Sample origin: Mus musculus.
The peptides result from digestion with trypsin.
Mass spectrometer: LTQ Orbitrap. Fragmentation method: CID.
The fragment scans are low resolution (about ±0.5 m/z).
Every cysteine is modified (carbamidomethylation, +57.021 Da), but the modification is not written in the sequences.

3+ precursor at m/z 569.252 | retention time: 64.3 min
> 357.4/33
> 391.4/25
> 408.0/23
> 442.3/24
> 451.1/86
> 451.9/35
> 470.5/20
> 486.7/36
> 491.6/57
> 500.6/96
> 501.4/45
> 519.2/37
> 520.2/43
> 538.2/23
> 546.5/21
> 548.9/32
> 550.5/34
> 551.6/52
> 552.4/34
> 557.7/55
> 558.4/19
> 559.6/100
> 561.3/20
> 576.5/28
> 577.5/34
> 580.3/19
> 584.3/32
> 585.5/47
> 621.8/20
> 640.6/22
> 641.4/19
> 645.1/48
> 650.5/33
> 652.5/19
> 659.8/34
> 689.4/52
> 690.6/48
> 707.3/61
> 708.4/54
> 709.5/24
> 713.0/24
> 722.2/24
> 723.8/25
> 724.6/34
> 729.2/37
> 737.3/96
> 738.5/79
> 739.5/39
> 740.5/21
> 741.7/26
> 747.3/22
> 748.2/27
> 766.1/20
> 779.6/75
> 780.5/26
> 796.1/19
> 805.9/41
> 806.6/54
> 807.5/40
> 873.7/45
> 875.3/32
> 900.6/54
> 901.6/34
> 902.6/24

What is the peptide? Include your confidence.
EMEFGIVYSCVEDK, probability 0.98

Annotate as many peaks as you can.
391.4 (y3), 451.1 (y7^2), 500.6 (y8^2), 585.5 (y10^2), 707.3 (b6), 723.8 (y12^2), 737.3 (y6), 900.6 (y7), 901.6 (y7 iso1)